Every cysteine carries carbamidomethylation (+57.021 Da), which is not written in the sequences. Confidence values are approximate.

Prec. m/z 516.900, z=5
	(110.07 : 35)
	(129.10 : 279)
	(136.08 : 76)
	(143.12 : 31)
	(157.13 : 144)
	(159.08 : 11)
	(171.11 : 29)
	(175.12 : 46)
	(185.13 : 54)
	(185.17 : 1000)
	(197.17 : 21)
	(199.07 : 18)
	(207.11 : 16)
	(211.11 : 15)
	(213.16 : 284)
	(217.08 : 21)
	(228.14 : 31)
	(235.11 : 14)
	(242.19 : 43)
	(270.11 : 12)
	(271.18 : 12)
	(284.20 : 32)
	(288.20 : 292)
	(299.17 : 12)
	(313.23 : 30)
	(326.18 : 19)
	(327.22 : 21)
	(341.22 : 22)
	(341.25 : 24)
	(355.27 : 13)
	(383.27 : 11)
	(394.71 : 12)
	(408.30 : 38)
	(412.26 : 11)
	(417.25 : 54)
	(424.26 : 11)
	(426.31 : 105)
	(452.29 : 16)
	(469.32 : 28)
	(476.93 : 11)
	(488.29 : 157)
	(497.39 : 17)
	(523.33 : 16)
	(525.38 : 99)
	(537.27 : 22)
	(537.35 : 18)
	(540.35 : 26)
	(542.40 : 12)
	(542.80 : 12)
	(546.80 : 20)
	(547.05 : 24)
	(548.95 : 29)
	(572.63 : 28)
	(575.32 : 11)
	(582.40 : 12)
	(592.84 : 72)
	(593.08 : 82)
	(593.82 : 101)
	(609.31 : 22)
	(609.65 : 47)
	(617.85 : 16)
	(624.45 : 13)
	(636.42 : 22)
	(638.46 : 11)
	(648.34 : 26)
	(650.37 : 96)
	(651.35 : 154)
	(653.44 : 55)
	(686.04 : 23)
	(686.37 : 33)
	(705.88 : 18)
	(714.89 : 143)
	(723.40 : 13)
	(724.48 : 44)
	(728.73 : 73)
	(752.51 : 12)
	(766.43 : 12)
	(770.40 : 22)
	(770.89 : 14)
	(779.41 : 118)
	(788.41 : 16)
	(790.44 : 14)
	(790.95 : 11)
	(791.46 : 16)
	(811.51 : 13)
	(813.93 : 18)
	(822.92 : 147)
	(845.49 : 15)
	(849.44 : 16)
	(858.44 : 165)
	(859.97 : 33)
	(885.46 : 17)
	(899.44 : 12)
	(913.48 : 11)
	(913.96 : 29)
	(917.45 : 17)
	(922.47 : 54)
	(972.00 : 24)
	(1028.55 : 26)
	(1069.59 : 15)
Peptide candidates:
* LVALKLVQASEELLREHYAELR (99%)
Backbone bonds with an ion: 19 of 21 | Protein's organism: Homo sapiens | Neutral mass: 2579.464 Da
Fragment matches: 185.17: a2, 288.20: y2, 213.16: b2, 858.44: y14²⁺, 488.29: y4, 651.35: y5, 822.92: y13²⁺, 157.13: int(AL-CO), 714.89: y11²⁺, 779.41: y12²⁺, 426.31: int(ALKL), 593.82: y9²⁺, 525.38: b5, 650.37: y10²⁺, 136.08: Imm-Y, 728.73: y18³⁺, 922.47: y15²⁺, 417.25: y3, 185.13: int(AL), 175.12: y1, 242.19: int(LK), 110.07: Imm-H, 686.37: y17³⁺ M+1, 284.20: b3, 143.12: int(VA-CO), 228.14: int(VQ), 313.23: int(ALK), 548.95: y13³⁺, 913.96: y15-NH3²⁺, 171.11: int(VA), 469.32: int(KLVQ), 572.63: y14³⁺, 648.34: y16³⁺, 1028.55: y17²⁺, 972.00: y16²⁺, 341.25: int(KLV), 686.04: y17³⁺, 770.40: y6-H2O, 217.08: int(SE), 326.18: y5²⁺, 705.88: y11-H2O²⁺, 199.07: int(SE-H2O), 917.45: y7, 788.41: y6, 849.44: y14-H2O²⁺, 207.11: int(YA-CO), 770.89: y12-NH3²⁺, 235.11: int(YA), 355.27: int(LKL), 299.17: int(VQA), 394.71: y6²⁺, 271.18: y2-NH3, 899.44: y7-H2O, 766.43: y19³⁺, 159.08: int(AS), 913.48: y15-H2O²⁺, 412.26: int(LVQA), 638.46: b6, 476.93: y11³⁺

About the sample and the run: Species: Homo sapiens. The proteins were cleaved with trypsin. Spectra were acquired by HCD fragmentation.